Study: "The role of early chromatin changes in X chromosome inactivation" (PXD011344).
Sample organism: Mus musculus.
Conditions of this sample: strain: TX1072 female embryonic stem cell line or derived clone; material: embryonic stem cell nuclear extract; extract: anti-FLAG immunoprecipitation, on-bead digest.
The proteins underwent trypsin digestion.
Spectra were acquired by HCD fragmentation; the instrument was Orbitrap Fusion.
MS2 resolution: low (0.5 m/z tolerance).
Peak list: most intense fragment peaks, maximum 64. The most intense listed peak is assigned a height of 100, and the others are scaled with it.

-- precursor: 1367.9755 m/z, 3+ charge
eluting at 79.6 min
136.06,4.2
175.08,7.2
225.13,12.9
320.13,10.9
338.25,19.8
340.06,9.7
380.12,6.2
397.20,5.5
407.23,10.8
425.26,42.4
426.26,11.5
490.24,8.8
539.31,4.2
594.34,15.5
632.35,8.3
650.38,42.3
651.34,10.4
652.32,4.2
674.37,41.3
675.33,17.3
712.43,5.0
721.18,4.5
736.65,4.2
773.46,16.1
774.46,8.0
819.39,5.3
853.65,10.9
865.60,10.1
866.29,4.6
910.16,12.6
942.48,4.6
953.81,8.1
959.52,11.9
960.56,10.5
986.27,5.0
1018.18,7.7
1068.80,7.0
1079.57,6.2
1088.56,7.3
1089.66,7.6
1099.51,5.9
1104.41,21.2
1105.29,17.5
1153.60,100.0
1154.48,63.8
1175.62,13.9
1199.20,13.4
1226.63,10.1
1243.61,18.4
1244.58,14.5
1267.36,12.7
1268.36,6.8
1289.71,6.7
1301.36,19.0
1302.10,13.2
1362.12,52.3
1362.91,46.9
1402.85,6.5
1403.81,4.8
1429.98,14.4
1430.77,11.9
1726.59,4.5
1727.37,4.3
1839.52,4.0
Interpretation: LSHSPQPPNLGDPVEHLSETSGDSLEAMSEGEVPSPFAR with an M+1 precursor
Match probability: 0.55
Other candidates: LSHSPQPPN(+0.98)LGDPVEHLSETSGDSLEAMSEGEVPSPFAR (0.10)
Either deamidation, or the instrument picked a heavier isotope.
Measured neutral mass: 4100.905 Da (M+1 peak)
Peak assignments under the best match:
175.08	y1
490.24	y4
674.37	y6
773.46	y7
959.52	y9
1088.56	y10
1175.62	y11
1267.36	y24++
1429.98	y27++
1726.59	y33++
1301.36	y37+++
338.25	b3
425.26	b4
650.38	b6
1243.61	b12
853.65	b16++
910.16	b17++
1018.18	b19++
1068.80	b20++
942.48	y9-NH3
1089.66	y21-H2O++
320.13	b3-H2O
407.23	b4-H2O
632.35	b6-H2O
397.20	a4
953.81	b18++ or y27+++
1226.63	b12-NH3 or y35+++
426.26	b4 13C
651.34	b6 13C
675.33	y6 13C
774.46	y7 13C
1244.58	b12 13C